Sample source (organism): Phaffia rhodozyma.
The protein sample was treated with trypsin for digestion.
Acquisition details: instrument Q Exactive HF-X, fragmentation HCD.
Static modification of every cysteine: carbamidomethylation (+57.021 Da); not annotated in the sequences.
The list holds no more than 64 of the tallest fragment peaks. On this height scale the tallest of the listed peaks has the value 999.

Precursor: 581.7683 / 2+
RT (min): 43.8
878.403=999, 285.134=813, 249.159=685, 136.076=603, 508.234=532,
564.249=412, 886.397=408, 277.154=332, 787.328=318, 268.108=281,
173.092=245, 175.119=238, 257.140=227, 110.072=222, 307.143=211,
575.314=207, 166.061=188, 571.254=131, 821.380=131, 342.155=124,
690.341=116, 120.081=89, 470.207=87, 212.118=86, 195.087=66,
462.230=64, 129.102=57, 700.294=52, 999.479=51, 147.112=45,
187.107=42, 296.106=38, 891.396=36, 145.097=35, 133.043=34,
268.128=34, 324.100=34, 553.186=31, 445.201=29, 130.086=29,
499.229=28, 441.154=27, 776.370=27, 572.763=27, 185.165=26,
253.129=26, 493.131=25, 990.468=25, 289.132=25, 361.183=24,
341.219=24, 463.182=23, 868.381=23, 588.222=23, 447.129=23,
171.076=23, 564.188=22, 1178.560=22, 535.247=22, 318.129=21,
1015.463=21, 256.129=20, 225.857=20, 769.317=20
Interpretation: FHGMDITADR 99%
Calculated mass: 1161.5237 Da | Intensity explained: 48% | Protein: Small ribosomal subunit protein eS1 (RPS1, A0A0F7SNW6) | Location: 100-109 | Organism: Phaffia rhodozyma | Observed mass: 1161.522 Da
Assigned peaks:
878.403=999 <y8+>, 285.134=813 <b2+>, 249.159=685 <?>, 136.076=603 <?>, 508.234=532 <y9++>,
564.249=412 <?>, 886.397=408 <?>, 277.154=332 <?>, 787.328=318 <?>, 268.108=281 <?>,
173.092=245 <int(TA)>, 175.119=238 <y1+>, 257.140=227 <a2+>, 110.072=222 <imm. H>, 307.143=211 <?>,
575.314=207 <y5+>, 166.061=188 <?>, 571.254=131 <?>, 821.380=131 <y7+>, 342.155=124 <b3+>,
690.341=116 <y6+>, 120.081=89 <imm. F>, 470.207=87 <?>, 212.118=86 <?>, 195.087=66 <int(HG)>,
462.230=64 <y4+>, 129.102=57 <?>, 700.294=52 <?>, 999.479=51 <?>, 147.112=45 <?>,
187.107=42 <?>, 296.106=38 <?>, 891.396=36 <?>, 145.097=35 <int(TA-CO)>, 133.043=34 <?>,
268.128=34 <?>, 324.100=34 <?>, 553.186=31 <?>, 445.201=29 <y4-NH3+>, 130.086=29 <?>,
499.229=28 <y9-H2O++>, 441.154=27 <int(HGMD)>, 776.370=27 <?>, 572.763=27 <precursor-H2O++>, 185.165=26 <?>,
253.129=26 <?>, 493.131=25 <?>, 990.468=25 <?>, 289.132=25 <?>, 361.183=24 <y3+>,
341.219=24 <?>, 463.182=23 <?>, 868.381=23 <?>, 588.222=23 <b5+>, 447.129=23 <?>,
171.076=23 <?>, 564.188=22 <?>, 1178.560=22 <?>, 535.247=22 <?>, 318.129=21 <?>,
1015.463=21 <y9+>, 256.129=20 <?>, 225.857=20 <?>, 769.317=20 <?>